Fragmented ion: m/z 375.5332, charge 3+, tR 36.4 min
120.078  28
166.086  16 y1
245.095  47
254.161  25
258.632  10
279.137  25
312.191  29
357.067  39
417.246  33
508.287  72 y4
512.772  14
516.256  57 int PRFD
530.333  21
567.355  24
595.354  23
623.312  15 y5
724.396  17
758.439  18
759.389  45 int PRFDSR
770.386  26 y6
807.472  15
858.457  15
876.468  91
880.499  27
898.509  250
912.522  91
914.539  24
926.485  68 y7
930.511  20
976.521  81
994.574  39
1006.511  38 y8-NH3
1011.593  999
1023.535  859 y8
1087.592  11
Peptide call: TPRFDSRVF (almost certain)
Modified residues: none; Theoretical neutral mass: 1123.5774 Da; Error: +0.3 ppm; Bonds covered: 6 of 8; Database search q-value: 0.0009; From protein: Borealin (CDCA8, Q53HL2); Protein's organism: Homo sapiens; Order taken from the database: S6-V8

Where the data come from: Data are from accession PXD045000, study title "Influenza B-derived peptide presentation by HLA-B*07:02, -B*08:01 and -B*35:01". The sample is from Homo sapiens. Conditions of this sample: strain: C1R.B*07:02; material: B-lymphoblastoid cells; genotype: transfected with HLA-B*07:02; treatment: uninfected; extract: HLA class I peptides immunopurified with W6/32 antibody; fraction: pool 8. Digestion enzyme: none used. Measurements were performed with Q Exactive as the instrument.